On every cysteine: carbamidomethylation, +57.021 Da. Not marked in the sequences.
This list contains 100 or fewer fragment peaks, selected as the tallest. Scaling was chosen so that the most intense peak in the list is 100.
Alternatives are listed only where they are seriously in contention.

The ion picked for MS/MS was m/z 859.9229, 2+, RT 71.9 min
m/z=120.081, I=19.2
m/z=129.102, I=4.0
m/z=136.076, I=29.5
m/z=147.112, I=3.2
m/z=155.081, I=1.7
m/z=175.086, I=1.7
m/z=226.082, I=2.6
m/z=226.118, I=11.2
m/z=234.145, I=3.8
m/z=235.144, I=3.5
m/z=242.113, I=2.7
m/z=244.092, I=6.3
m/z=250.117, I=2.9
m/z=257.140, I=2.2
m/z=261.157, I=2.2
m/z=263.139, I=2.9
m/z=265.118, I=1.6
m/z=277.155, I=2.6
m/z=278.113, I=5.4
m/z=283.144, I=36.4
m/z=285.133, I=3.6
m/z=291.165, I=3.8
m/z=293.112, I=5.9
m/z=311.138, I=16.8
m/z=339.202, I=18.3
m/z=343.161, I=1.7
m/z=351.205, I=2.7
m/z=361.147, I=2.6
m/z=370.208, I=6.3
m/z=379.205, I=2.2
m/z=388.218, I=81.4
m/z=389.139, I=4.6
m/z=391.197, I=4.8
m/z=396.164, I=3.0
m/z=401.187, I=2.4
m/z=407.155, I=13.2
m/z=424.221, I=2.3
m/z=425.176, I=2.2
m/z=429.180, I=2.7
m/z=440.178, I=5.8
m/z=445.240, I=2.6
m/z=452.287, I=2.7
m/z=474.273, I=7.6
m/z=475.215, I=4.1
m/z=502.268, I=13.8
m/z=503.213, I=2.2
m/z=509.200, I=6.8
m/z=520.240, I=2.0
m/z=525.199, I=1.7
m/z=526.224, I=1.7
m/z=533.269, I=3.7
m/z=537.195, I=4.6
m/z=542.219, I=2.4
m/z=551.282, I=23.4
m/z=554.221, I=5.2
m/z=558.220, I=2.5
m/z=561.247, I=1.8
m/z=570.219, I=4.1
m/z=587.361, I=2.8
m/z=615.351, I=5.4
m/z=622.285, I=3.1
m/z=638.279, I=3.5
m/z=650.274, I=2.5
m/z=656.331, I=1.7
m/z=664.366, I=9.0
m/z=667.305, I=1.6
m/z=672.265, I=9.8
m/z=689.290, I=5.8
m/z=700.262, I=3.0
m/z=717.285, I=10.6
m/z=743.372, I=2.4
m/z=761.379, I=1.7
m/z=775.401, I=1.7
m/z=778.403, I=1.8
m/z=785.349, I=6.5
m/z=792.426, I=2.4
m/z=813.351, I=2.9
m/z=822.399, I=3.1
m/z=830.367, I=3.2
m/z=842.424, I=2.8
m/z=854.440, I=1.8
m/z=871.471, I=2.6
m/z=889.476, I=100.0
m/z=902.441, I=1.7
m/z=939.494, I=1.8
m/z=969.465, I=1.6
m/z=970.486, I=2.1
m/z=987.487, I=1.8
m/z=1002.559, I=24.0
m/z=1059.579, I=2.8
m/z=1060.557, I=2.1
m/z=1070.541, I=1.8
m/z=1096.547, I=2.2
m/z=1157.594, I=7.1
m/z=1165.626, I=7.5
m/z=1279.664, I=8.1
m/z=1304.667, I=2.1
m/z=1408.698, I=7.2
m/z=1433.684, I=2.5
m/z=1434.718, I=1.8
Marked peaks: 147.112 is y1 +K | 234.145 is y2 +S | 291.165 is y3 +G | 388.218 is y4 +P | 551.282 is y5 +Y | 664.366 is y6 +L | 792.426 is y7 +Q | 889.476 is y8 +P | 445.240 is y8 2+ | 1002.559 is y9 +L | 1165.626 is y10 +Y | 1279.664 is y11 +N | 1408.698 is y12 +E | 311.138 is b2 +FY | 440.178 is b3 +E | 554.221 is b4 +N | 717.285 is b5 +Y | 830.367 is b6 +L | 129.102 is y1-H2O | 370.208 is y4-H2O | 533.269 is y5-H2O | 775.401 is y7-NH3 | 871.471 is y8-H2O | 537.195 is b4-NH3 | 700.262 is b5-NH3 | 813.351 is b6-NH3 | 283.144 is a2 | 689.290 is a5 | 155.081 is internal PG | 226.082 is internal EN-H2O | 226.118 is internal PQ | 242.113 is internal PGS | 244.092 is internal EN | 250.117 is internal NY-CO | 265.118 is internal YE-CO | 277.155 is internal YL | 278.113 is internal NY | 293.112 is internal YE | 339.202 is internal LPQ | 391.197 is internal NYL | 407.155 is internal YEN | 452.287 is internal LPQL | 502.268 is internal YLPQ | 520.240 is internal ENYL | 570.219 is internal YENY | 120.081 is immonium F | 136.076 is immonium Y
Rank 1: FYENYLPQLYPGSK
Match confidence: 0.99
PTMs: none; Monoisotopic mass: 1717.8352 Da; Share of listed intensity explained: 78%; Bonds covered: 12 of 13; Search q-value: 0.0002; Protein: Peptidase, M16 family (PBR_1208, D8DZ96); Position in protein: 177-190; Organism: Segatella baroniae; Residues the ladder does not order: F1-Y2

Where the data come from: The sample material stems from Segatella baroniae B14. Sample details: strain: B14; material: cells; medium: M2-B. Protein cleavage by trypsin. Instrument = Q Exactive HF; fragmentation = HCD.